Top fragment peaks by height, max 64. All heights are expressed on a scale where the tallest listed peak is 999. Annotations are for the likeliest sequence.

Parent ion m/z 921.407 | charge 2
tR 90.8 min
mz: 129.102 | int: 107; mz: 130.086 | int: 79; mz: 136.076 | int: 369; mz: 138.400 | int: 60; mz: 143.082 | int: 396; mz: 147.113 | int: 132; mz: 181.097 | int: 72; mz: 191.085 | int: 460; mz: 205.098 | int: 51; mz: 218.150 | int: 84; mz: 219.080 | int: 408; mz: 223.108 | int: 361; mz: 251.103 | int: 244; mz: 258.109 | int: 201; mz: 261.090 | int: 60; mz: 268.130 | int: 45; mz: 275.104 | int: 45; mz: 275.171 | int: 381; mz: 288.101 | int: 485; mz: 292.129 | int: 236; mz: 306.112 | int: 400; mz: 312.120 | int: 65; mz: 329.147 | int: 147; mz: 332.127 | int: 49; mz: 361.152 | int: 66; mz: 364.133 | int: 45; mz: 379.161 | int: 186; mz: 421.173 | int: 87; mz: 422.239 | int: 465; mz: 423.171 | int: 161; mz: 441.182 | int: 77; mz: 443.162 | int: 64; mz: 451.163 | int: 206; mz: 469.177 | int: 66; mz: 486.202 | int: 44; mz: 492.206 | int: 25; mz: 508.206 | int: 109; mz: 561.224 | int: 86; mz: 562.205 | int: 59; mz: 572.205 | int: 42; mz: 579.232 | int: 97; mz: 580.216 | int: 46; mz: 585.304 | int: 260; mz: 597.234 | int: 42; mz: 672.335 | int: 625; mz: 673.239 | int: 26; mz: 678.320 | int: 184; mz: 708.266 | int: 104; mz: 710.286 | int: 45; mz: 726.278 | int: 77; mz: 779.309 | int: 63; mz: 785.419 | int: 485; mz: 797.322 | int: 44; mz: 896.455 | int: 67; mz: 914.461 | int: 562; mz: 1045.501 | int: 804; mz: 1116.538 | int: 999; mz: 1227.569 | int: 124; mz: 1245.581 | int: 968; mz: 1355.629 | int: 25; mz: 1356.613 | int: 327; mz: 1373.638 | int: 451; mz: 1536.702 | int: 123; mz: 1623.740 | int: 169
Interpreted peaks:
mz,ion
147.113,y1
218.150,y2
275.171,y3
422.239,y4
585.304,y5
672.335,y6
785.419,y7
914.461,y8
1045.501,y9
1116.538,y10
1245.581,y11
1373.638,y12
1536.702,y13
1623.740,y14
219.080,b2
306.112,b3
469.177,b4
597.234,b5
726.278,b6
129.102,y1-H2O
130.086,y1-NH3
896.455,y8-H2O
1227.569,y11-H2O
1355.629,y12-H2O
1356.613,y12-NH3
678.320,y12-H2O^2+
288.101,b3-H2O
451.163,b4-H2O
708.266,b6-H2O
779.309,b7-H2O
191.085,a2
441.182,a4
205.098,int. FG
223.108,int. SY-CO
251.103,int. SY
258.109,int. QE
261.090,int. ME
292.129,int. YQ
329.147,int. QEA
332.127,int. EAM
361.152,int. SYQ-H2O
379.161,int. SYQ
421.173,int. YQE
492.206,int. YQEA
508.206,int. SYQE
136.076,immonium Y
Leading candidate: SMSYQEAMELSYFGAK
Probability correct: 0.99
Molecular formula: C81H120N18O27S2
Monoisotopic mass: 1840.8012 Da
Share of listed intensity explained: 89%
Cleavages seen: 14 of 15
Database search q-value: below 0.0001
Protein: Bifunctional aspartokinase/homoserine dehydrogenase 1 (thrA, P00561)
Protein positions: 248-263
Taxon: Escherichia coli
Order not shown by the fragments: S1-M2

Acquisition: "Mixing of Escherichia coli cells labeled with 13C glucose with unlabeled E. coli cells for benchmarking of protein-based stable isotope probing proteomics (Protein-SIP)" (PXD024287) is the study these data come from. The sample was sourced from Escherichia coli. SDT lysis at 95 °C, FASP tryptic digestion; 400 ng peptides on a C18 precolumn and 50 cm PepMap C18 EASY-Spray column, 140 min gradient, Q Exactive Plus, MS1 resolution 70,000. Cleavage enzyme: trypsin. The spectra come from Q Exactive Plus, and fragmentation was by HCD.